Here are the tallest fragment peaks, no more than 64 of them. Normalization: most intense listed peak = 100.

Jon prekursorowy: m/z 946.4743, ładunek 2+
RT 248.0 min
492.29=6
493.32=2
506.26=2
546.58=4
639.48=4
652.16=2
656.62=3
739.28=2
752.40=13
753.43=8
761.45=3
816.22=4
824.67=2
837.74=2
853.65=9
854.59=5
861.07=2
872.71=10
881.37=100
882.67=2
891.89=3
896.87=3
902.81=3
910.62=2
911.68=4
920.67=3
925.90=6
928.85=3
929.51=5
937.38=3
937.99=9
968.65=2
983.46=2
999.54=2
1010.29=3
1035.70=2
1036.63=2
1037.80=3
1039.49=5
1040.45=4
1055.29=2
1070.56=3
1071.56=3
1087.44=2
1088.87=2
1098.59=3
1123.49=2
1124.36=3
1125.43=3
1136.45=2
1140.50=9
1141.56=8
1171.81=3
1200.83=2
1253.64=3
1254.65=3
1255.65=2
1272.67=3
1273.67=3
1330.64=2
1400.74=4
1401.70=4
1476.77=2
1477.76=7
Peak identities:
* 1039.49 = y10
* 1140.50 = y11
* 1253.64 = y12
* 1400.74 = y13
* 492.29 = b2
* 639.48 = b3
* 752.40 = b4
* 853.65 = b5
* 910.62 = b6
* 1070.56 = b7
* 1272.67 = b9
* 1476.77 = b11
* 1123.49 = y11-NH3
* 1254.65 = b9-H2O
* 882.67 = a6
* 493.32 = b2 isotope
* 753.43 = b4 isotope
* 854.59 = b5 isotope
* 1255.65 = b9-H2O isotope
* 1401.70 = y13 isotope
Candidates:
- [TMT6plex]-YVFITGC[Carbamidomethyl]DSGFGNLL 99%
PTMs: a TMT 6/10/11-plex tag on the N-terminus and carbamidomethylation on C7 | Error: -2.6 ppm | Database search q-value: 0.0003 | Observed mass: 1890.934 Da | Order not shown by the fragments: Y1-V2, D8-S9, G10-F11, G12-L15

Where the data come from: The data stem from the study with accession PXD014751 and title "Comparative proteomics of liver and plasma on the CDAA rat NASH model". The specimen is from Rattus norvegicus. Conditions of this sample: strain: Han Wistar (RjHan:WI); time: 12 weeks on diet; diet: CDAA and CSAA animals mixed in one TMT plex. The proteins underwent trypsin digestion. MS instrument: Orbitrap Fusion Lumos | fragmentation: CID. Fragment m/z values are accurate only to about 0.5.